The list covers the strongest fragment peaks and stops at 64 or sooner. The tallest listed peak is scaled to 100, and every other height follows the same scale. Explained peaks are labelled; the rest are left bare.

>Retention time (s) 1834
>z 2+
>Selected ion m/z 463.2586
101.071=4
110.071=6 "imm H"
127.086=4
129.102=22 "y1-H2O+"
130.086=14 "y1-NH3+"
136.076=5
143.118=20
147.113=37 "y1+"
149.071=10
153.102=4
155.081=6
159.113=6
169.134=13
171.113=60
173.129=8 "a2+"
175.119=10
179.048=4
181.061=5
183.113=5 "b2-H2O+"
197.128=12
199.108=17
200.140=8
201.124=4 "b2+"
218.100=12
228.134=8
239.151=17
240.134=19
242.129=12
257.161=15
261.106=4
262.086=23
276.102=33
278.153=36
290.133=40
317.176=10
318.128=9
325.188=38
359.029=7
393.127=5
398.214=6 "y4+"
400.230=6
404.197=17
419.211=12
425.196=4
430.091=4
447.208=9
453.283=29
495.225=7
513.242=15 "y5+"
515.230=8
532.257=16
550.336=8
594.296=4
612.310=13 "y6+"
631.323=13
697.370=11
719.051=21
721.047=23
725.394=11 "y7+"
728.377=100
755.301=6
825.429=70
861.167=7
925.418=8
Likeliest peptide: VTLVN[+0.9840]GHGK
P(correct): 90%
Theoretical neutral mass: 924.5029 Da; Precursor mass error: -0.3 ppm; Share of listed intensity explained: 14%; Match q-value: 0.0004; Source protein: dihydrolipoyl dehydrogenase (g.22764, A0A1B6H2C0); Precursor neutral mass: 924.503 Da

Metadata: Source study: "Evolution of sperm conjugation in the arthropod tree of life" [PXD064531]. Sample conditions: organism: Cuerna striata; material: spermatostyles (pooled from several males); extract: SDS-PAGE gel slice, in-gel tryptic digest; fraction: gel slice 3. Digestion protease: trypsin. Mass spectrometer used: Orbitrap Fusion Lumos.